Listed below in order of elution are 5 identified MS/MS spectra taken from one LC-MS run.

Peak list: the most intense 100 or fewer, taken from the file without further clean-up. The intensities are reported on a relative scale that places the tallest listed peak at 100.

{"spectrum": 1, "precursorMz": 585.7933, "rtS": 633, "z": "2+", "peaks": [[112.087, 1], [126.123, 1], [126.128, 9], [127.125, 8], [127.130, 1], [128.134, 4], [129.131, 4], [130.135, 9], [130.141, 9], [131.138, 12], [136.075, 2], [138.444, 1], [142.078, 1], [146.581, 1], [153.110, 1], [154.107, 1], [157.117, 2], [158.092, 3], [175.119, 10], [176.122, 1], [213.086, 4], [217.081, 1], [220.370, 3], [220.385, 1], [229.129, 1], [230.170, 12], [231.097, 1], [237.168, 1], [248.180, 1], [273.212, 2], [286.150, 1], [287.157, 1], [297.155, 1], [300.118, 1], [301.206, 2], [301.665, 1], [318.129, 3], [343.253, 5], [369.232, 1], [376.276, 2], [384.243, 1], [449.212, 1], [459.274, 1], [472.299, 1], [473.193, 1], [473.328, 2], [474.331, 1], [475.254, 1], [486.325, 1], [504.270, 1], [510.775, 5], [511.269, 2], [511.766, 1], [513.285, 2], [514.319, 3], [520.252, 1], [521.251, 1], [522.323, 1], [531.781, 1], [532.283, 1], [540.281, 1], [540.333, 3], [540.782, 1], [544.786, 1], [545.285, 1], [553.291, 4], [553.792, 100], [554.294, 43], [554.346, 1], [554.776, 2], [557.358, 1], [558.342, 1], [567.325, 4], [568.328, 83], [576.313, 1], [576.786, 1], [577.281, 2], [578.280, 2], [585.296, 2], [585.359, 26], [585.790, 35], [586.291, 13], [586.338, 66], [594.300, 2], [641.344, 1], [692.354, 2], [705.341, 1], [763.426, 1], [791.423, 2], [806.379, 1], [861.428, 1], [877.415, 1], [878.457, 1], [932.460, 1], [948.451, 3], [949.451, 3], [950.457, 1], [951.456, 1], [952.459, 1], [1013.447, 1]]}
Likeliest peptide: (tmt)-AM(ox)EQYGAR
Assignment confidence: 90%
Mods: a TMT 6/10/11-plex tag on the N-terminus and oxidation on M2 | Formula: C46[13C]4H80N13[15N]O16S | Error: +1.6 ppm | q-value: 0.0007 | Protein match: Disulfide reductase (DQK91_21720, A0A6P1ZBR9) | Position in protein: 446-453 | Neutral mass: 1169.572 Da
Ions assigned: 175.119 is y1, 594.300 is y5, 301.206 is b1, 577.281 is b3, 705.341 is b4, 158.092 is y1-NH3, 229.129 is y2-NH3, 286.150 is y3-NH3, 449.212 is y4-NH3, 806.379 is y7-CH4SO, 384.243 is b2-CH4SO, 513.285 is b3-CH4SO, 641.344 is b4-CH4SO, 861.428 is b6-CH4SO, 273.212 is a1, 553.792 is precursor-CH4SO^2, 576.786 is precursor-H2O^2, 585.790 is precursor^2, 112.087 is immonium R-NH3, 136.075 is immonium Y, 230.170 is whole tag, 126.123 is tag reporter, 126.128 is tag reporter, 127.125 is tag reporter, 127.130 is tag reporter, 128.134 is tag reporter, 129.131 is tag reporter, 130.135 is tag reporter, 130.141 is tag reporter, 131.138 is tag reporter, 176.122 is y1 13C, 554.294 is precursor-CH4SO^2 13C, 586.291 is precursor^2 13C

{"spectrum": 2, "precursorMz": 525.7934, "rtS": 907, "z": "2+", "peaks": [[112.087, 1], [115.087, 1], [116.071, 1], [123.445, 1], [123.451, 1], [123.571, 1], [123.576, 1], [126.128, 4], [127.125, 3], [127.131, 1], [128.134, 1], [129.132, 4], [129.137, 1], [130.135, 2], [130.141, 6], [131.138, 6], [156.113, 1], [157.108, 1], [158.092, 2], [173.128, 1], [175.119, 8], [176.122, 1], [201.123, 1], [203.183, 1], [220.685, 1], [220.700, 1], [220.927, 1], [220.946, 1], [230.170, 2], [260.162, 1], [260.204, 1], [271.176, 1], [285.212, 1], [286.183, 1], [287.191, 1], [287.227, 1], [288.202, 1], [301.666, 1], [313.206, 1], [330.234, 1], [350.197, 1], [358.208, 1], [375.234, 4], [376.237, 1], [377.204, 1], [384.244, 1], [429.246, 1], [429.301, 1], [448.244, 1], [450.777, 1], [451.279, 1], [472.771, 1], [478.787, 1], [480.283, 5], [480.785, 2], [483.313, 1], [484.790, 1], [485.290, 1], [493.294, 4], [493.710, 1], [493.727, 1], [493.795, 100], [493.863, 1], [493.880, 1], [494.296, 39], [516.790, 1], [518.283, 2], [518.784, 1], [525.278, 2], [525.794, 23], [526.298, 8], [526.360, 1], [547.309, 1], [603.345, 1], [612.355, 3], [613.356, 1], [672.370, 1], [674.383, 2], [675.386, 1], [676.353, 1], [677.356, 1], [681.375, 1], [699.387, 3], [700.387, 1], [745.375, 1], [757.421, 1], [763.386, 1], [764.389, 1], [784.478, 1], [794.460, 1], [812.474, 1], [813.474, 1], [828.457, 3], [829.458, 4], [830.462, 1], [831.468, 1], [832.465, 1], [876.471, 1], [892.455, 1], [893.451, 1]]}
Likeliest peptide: (tmt)-M(ox)AVESIR
Assignment confidence: 90%
Mods: a TMT 6/10/11-plex tag on the N-terminus and oxidation on M1 | Formula: C41[13C]4H80N11[15N]O14S | Error: -1.9 ppm | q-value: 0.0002 | Protein match: ATP synthase subunit b (atpF, A0A6P1ZK30) | Position in protein: 151-157 | Neutral mass: 1049.572 Da
Ions assigned: 175.119 is y1, 288.202 is y2, 375.234 is y3, 603.345 is y5, 674.383 is y6, 377.204 is b1, 448.244 is b2, 547.309 is b3, 676.353 is b4, 763.386 is b5, 876.471 is b6, 157.108 is y1-H2O, 158.092 is y1-NH3, 271.176 is y2-NH3, 358.208 is y3-NH3, 384.244 is b2-CH4SO, 483.313 is b3-CH4SO, 612.355 is b4-CH4SO, 699.387 is b5-CH4SO, 745.375 is b5-H2O, 812.474 is b6-CH4SO, 493.795 is precursor-CH4SO^2, 516.790 is precursor-H2O^2, 525.794 is precursor^2, 112.087 is immonium R-NH3, 230.170 is whole tag, 126.128 is tag reporter, 127.125 is tag reporter, 127.131 is tag reporter, 128.134 is tag reporter, 129.132 is tag reporter, 129.137 is tag reporter, 130.135 is tag reporter, 130.141 is tag reporter, 131.138 is tag reporter, 176.122 is y1 13C, 376.237 is y3 13C, 494.296 is precursor-CH4SO^2 13C, 526.298 is precursor^2 13C, 613.356 is b4-CH4SO 13C, 675.386 is y6 13C, 677.356 is b4 13C, 700.387 is b5-CH4SO 13C, 764.389 is b5 13C, 813.474 is b6-CH4SO 13C

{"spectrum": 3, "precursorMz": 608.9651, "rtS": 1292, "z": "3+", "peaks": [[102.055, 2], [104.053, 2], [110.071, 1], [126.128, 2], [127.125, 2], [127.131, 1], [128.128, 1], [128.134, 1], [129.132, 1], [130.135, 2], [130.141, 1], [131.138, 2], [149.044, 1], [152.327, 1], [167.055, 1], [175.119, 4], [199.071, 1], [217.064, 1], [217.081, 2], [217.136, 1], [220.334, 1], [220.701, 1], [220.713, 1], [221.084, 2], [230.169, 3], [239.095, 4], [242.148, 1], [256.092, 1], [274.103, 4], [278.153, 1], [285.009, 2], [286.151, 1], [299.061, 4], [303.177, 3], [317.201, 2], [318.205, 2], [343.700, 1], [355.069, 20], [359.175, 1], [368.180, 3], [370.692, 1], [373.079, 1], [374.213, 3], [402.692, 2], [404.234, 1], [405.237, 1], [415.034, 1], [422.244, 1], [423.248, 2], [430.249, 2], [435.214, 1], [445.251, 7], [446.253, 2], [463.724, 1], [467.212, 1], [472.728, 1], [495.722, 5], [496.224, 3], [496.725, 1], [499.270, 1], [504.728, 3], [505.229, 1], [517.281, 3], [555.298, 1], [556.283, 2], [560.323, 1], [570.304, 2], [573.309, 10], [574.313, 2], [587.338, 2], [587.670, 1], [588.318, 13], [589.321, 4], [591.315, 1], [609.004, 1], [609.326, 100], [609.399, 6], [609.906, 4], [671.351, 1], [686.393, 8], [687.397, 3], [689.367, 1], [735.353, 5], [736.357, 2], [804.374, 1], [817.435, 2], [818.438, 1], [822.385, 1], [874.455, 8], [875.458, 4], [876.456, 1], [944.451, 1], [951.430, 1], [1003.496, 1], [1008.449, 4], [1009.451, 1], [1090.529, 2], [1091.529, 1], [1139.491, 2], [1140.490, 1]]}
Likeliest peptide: (tmt)-AESAM(ox)SEGMLQAAQR
Assignment confidence: 99%
Mods: a TMT 6/10/11-plex tag on the N-terminus and oxidation on M5 | Formula: C70[13C]4H126N21[15N]O27S2 | Error: +1.4 ppm | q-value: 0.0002 | Neutral mass: 1823.873 Da
Ions assigned: 175.119 is y1, 303.177 is y2, 374.213 is y3, 445.251 is y4, 573.309 is y5, 686.393 is y6, 343.700 is y6^2, 817.435 is y7, 874.455 is y8, 1003.496 is y9, 1090.529 is y10, 430.249 is b2, 517.281 is b3, 588.318 is b4, 735.353 is b5, 822.385 is b6, 951.430 is b7, 1008.449 is b8, 1139.491 is b9, 286.151 is y2-NH3, 556.283 is y5-NH3, 499.270 is b3-H2O, 570.304 is b4-H2O, 671.351 is b5-CH4SO, 804.374 is b6-H2O, 944.451 is b8-CH4SO, 560.323 is a4, 199.071 is internal ES-H2O, 217.081 is internal ES, 242.148 is internal LQ, 256.092 is internal SEG-H2O, 274.103 is internal SEG, 102.055 is immonium E, 104.053 is immonium M, 230.169 is whole tag, 126.128 is tag reporter, 127.125 is tag reporter, 127.131 is tag reporter, 128.128 is tag reporter, 128.134 is tag reporter, 129.132 is tag reporter, 130.135 is tag reporter, 130.141 is tag reporter, 131.138 is tag reporter, 446.253 is y4 13C, 574.313 is y5 13C, 589.321 is b4 13C, 687.397 is y6 13C, 736.357 is b5 13C, 818.438 is y7 13C, 875.458 is y8 13C, 876.456 is y8 13C2, 1009.451 is b8 13C, 1091.529 is y10 13C, 1140.490 is b9 13C

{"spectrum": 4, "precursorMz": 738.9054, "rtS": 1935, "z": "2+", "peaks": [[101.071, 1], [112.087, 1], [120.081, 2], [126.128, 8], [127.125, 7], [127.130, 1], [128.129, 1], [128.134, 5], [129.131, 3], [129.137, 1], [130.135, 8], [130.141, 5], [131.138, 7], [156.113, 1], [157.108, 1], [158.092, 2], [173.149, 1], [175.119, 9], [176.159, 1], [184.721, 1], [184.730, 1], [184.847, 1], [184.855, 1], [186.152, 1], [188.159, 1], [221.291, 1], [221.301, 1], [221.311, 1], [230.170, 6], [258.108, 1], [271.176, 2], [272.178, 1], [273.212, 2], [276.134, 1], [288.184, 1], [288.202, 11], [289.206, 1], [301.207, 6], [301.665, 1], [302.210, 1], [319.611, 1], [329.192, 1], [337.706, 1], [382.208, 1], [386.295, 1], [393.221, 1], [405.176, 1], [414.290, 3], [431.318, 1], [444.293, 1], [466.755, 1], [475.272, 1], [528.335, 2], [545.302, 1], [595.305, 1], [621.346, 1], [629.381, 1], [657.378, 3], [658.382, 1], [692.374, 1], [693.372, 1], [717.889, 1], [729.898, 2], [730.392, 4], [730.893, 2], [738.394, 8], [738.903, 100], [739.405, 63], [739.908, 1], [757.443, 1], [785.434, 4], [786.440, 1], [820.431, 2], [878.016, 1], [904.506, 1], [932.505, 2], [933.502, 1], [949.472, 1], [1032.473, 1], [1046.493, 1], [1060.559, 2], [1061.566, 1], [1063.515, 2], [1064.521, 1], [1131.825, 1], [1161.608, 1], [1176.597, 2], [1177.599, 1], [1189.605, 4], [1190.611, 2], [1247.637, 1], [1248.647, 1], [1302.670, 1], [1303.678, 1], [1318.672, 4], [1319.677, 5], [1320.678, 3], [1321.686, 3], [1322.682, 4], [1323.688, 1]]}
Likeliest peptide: (tmt)-ALNEQFQELR
Assignment confidence: 99%
Mods: a TMT 6/10/11-plex tag on the N-terminus | Formula: C62[13C]4H106N17[15N]O20 | Error: +1.8 ppm | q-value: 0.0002 | Neutral mass: 1475.796 Da
Ions assigned: 175.119 is y1, 288.202 is y2, 545.302 is y4, 692.374 is y5, 820.431 is y6, 949.472 is y7, 1063.515 is y8, 1176.597 is y9, 301.207 is b1, 414.290 is b2, 528.335 is b3, 657.378 is b4, 785.434 is b5, 932.505 is b6, 1060.559 is b7, 1189.605 is b8, 157.108 is y1-H2O, 158.092 is y1-NH3, 271.176 is y2-NH3, 1046.493 is y8-NH3, 273.212 is a1, 386.295 is a2, 629.381 is a4, 757.443 is a5, 904.506 is a6, 1161.608 is a8, 729.898 is precursor-H2O^2, 730.392 is precursor-NH3^2, 738.903 is precursor^2, 258.108 is internal EQ, 276.134 is internal QF, 405.176 is internal EQF, 101.071 is immonium Q, 112.087 is immonium R-NH3, 120.081 is immonium F, 230.170 is whole tag, 126.128 is tag reporter, 127.125 is tag reporter, 127.130 is tag reporter, 128.129 is tag reporter, 128.134 is tag reporter, 129.131 is tag reporter, 129.137 is tag reporter, 130.135 is tag reporter, 130.141 is tag reporter, 131.138 is tag reporter, 272.178 is y2-NH3 13C, 289.206 is y2 13C, 302.210 is b1 13C, 658.382 is b4 13C, 693.372 is y5 13C, 730.893 is precursor-NH3^2 13C, 739.405 is precursor^2 13C, 739.908 is precursor^2 13C2, 786.440 is b5 13C, 933.502 is b6 13C, 1061.566 is b7 13C, 1064.521 is y8 13C, 1177.599 is y9 13C, 1190.611 is b8 13C

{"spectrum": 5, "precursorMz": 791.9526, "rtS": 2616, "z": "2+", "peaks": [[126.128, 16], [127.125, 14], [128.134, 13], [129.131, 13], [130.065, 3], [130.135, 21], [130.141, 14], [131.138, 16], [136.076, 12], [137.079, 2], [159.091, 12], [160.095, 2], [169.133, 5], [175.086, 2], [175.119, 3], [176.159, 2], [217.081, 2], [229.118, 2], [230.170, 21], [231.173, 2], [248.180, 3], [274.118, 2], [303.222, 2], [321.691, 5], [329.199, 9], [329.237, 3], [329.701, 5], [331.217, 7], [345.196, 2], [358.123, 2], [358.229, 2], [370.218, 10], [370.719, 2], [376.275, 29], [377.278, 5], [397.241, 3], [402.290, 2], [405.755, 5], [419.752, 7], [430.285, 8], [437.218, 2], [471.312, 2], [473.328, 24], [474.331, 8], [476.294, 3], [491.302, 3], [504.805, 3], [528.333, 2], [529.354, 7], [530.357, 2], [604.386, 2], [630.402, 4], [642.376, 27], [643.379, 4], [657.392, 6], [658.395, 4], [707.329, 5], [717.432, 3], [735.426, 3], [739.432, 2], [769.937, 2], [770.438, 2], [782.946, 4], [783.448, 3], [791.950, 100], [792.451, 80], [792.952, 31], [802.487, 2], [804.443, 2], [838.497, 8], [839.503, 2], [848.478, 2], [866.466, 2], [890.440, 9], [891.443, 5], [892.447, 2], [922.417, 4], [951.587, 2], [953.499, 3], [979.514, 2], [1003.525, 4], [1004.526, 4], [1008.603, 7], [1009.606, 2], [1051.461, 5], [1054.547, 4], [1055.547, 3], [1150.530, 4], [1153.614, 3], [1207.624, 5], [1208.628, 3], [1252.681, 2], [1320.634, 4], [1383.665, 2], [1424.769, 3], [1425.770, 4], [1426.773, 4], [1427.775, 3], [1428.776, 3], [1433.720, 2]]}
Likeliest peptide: (tmt)-TVVTSMMLDK(tmt)
Assignment confidence: 99%
Mods: a TMT 6/10/11-plex tag on the N-terminus and a TMT 6/10/11-plex tag on K10 | Formula: C63[13C]8H125N13[15N]2O20S2 | Error: +1.9 ppm | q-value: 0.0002 | Neutral mass: 1581.891 Da
Ions assigned: 376.275 is y1, 491.302 is y2, 604.386 is y3, 735.426 is y4, 866.466 is y5, 953.499 is y6, 1054.547 is y7, 1153.614 is y8, 1252.681 is y9, 331.217 is b1, 430.285 is b2, 529.354 is b3, 630.402 is b4, 717.432 is b5, 848.478 is b6, 979.514 is b7, 1207.624 is b9, 303.222 is a1, 402.290 is a2, 782.946 is precursor-H2O^2, 791.950 is precursor^2, 230.170 is whole tag, 126.128 is tag reporter, 127.125 is tag reporter, 128.134 is tag reporter, 129.131 is tag reporter, 130.135 is tag reporter, 130.141 is tag reporter, 131.138 is tag reporter, 231.173 is whole tag 13C, 377.278 is y1 13C, 530.357 is b3 13C, 783.448 is precursor-H2O^2 13C, 792.451 is precursor^2 13C, 792.952 is precursor^2 13C2, 1055.547 is y7 13C, 1208.628 is b9 13C

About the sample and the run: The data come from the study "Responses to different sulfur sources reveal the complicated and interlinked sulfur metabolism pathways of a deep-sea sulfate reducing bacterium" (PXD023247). Origin (species): Oceanidesulfovibrio marinus. Experimental condition: run type: fraction series; strain: CS1; material: cells. The digesting enzyme was trypsin. Which instrument and fragmentation? Q Exactive Plus and HCD.